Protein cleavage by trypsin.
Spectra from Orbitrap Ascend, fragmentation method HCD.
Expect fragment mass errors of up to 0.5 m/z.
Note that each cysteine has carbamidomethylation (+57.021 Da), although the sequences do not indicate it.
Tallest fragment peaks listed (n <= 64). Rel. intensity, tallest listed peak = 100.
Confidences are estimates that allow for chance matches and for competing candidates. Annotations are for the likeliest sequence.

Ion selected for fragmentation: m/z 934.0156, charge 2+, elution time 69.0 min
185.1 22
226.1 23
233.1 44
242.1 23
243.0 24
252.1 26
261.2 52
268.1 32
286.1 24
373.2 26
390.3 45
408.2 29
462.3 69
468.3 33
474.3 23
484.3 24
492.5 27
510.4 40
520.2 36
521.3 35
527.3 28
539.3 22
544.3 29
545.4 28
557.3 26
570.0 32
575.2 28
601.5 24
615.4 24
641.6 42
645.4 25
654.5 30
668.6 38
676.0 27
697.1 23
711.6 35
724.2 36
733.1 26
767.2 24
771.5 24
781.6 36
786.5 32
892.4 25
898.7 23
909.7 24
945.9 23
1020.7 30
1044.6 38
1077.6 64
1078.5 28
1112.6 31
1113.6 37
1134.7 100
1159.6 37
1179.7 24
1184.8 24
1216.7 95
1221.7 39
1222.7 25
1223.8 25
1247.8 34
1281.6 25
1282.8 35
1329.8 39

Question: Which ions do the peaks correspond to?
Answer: y2 +PK[+8.0142] 252.1, y4 +PL 462.3, y8 909.7, y10 +PA 1077.6, y10^2+ 539.3, y11 +G 1134.7, y12 +L 1247.8, b2 +LF 261.2, b3 +E 390.3, y8-17 892.4, b2-18 243.0, b3-17 373.2, a2 233.1, y10 M+1 1078.5

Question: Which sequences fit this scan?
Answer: LFEMVLGPAAYNVPLPK[+8.0142], probability 99%

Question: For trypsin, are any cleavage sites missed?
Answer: None.

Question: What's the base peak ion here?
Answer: At m/z 1134.7 the ion is y11, which denotes the last 11 residues (GPAAYNVPLPK), charge 1+.